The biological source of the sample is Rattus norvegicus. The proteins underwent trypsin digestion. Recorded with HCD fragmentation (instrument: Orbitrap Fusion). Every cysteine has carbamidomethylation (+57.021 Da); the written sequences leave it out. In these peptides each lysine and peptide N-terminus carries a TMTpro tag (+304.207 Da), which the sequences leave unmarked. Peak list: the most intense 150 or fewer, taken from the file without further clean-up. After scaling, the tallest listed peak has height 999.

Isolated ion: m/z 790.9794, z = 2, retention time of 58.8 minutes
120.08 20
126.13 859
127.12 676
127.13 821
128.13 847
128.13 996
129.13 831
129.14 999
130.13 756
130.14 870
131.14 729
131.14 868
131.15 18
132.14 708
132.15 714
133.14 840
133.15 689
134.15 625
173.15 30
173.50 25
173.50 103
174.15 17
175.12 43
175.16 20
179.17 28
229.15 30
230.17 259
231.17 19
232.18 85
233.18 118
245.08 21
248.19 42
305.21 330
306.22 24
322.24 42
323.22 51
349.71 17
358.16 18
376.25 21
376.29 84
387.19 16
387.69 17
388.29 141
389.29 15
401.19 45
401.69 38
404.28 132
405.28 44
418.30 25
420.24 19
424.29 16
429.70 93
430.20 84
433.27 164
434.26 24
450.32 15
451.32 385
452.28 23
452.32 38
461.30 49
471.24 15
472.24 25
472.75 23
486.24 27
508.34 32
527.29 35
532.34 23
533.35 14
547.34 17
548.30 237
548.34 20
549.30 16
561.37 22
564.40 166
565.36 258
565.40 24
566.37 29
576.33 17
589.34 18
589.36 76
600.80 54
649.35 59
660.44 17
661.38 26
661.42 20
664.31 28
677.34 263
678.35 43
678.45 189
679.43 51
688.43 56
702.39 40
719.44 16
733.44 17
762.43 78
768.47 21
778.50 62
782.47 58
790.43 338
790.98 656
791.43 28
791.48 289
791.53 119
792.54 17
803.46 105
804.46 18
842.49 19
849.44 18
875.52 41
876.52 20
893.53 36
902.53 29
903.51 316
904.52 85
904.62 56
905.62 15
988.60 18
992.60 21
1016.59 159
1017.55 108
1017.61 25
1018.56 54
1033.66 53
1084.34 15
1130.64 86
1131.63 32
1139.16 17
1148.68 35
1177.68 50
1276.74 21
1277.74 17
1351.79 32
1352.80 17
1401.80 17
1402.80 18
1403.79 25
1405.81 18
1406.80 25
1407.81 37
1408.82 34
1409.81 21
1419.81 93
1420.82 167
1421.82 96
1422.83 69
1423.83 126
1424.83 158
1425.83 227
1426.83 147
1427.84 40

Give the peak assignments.
451.32: y1+ +K
564.40: y2+ +I
679.43: y3+ +D
778.50: y4+ +V
893.53: y5+ +D
992.60: y6+ +V
1177.68: y8+ +GQ
589.34: y8++
404.28: b1+ +V
461.30: b2+ +G
589.36: b3+ +Q
688.43: b4+ +V
803.46: b5+ +D
902.53: b6+ +V
1017.55: b7+ +D
1130.64: b8+ +I
661.42: y3-H2O+
875.52: y5-H2O+
376.29: a1+
561.37: a3+
660.44: a4+
782.47: p-NH3++
790.98: p++
305.21: tag ion
126.13: reporter ion
127.12: reporter ion
127.13: reporter ion
128.13: reporter ion
128.13: reporter ion
129.13: reporter ion
129.14: reporter ion
130.13: reporter ion
130.14: reporter ion
131.14: reporter ion
131.14: reporter ion
131.15: reporter ion
132.14: reporter ion
132.15: reporter ion
133.14: reporter ion
133.15: reporter ion
134.15: reporter ion
306.22: tag ion isotope
452.32: y1+ isotope
565.40: y2+ isotope
791.48: p++ isotope
804.46: b5+ isotope
876.52: y5-H2O+ isotope
1018.56: b7+ isotope

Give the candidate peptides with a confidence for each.
VGQVDVDIK
Chance of being right: 99%

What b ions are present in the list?
b1, b2, b3, b4, b5, b6, b7 and b8.